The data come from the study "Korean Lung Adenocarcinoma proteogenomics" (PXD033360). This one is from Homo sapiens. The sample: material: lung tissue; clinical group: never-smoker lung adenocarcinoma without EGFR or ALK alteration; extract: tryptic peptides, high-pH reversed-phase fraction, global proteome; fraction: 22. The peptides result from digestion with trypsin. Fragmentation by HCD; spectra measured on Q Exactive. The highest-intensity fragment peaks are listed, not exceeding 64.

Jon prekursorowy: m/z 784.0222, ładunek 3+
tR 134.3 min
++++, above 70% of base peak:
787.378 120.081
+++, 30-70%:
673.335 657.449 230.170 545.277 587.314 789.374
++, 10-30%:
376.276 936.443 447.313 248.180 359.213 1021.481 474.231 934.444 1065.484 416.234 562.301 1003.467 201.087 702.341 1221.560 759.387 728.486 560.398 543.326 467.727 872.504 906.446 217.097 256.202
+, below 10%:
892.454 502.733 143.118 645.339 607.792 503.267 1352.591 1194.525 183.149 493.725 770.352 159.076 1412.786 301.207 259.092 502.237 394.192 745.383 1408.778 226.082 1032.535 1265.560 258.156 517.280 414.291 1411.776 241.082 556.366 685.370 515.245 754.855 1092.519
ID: [TMT6plex]-EGEQNFSAEEFSDISEM[Oxidation]R
How sure: probable
Mods: a TMT 6/10/11-plex tag on the N-terminus and oxidation on M17
Theoretical neutral mass: 2349.0270 Da
Mass error: +7.6 ppm
Share of listed intensity explained: 62%
Bonds covered: 9 of 17
Source protein: Nck-associated protein 1-like (NCKAP1L, P55160)
Residues: 821-838
Species: Homo sapiens
Residues the ladder does not order: E10-R18
Explained peaks: 787.38: b5; 120.08: imm F; 673.34: b4; 230.17: cleaved tag; 545.28: b3; 587.31: y5-CH4SO; 789.37: y7-CH4SO; 936.44: y8-CH4SO; 359.21: b1; 1021.48: b7; 474.23: y4-CH4SO; 934.44: b6; 1065.48: y9-CH4SO; 416.23: b2; 1003.47: b7-H2O; 702.34: y6-CH4SO; 1221.56: b9; 759.39: a5; 906.45: a6; 217.10: y3-H2O(2+); 645.34: a4; 1352.59: y12-CH4SO; 1194.53: y10-CH4SO; 770.35: b5-NH3; 1265.56: y11-CH4SO; 258.16: y2-CH4SO; 517.28: a3; 1092.52: b8